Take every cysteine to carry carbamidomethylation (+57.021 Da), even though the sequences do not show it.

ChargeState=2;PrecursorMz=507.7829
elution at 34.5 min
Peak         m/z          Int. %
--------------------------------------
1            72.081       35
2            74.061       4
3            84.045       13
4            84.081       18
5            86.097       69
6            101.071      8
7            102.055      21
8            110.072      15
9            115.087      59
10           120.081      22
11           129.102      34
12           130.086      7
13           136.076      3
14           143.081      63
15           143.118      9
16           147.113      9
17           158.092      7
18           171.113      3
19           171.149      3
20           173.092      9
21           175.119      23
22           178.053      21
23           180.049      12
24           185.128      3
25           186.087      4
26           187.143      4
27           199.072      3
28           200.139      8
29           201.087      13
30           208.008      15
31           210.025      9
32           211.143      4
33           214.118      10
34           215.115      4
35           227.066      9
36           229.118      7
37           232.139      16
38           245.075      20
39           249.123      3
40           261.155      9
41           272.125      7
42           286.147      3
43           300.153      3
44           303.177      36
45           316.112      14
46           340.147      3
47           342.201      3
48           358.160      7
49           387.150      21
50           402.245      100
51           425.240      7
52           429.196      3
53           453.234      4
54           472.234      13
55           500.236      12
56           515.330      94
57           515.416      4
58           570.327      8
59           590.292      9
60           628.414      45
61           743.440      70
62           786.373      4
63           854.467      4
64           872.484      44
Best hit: AAEDLIVAGR
P(correct): 99%
Formula: C43H75N13O15
Error: +0.7 ppm
Intensity explained: 75%
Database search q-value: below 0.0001
Annotated peaks: [(402.245, "y(4)"), (515.330, "y(5)"), (743.440, "y(7)"), (86.097, "immonium L/I"), (143.081, "b(2)"), (115.087, "a(2)"), (628.414, "y(6)"), (872.484, "y(8)"), (303.177, "y(3)"), (72.081, "immonium V"), (175.119, "y(1)"), (102.055, "immonium E"), (387.150, "b(4)"), (245.075, "internal-ED"), (232.139, "y(2)"), (316.112, "internal-AED"), (84.045, "immonium E-H2O"), (201.087, "internal-AE"), (500.236, "b(5)"), (143.118, "internal-VA-CO"), (227.066, "internal-ED-H2O"), (173.092, "internal-AE-CO"), (229.118, "internal-DL"), (358.160, "internal-EDL"), (158.092, "y(1)-NH3"), (272.125, "b(3)"), (854.467, "y(8)-H2O"), (215.115, "y(2)-NH3"), (286.147, "y(3)-NH3"), (342.201, "internal-DLI"), (340.147, "internal-EDL-H2O"), (429.196, "internal-AEDL"), (171.113, "internal-VA")]

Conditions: The biological source of the sample is Amycolatopsis mediterranei S699. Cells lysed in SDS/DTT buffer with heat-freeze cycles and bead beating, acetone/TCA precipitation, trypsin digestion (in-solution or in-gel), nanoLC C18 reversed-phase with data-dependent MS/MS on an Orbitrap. Protease: trypsin. MS used: Q Exactive.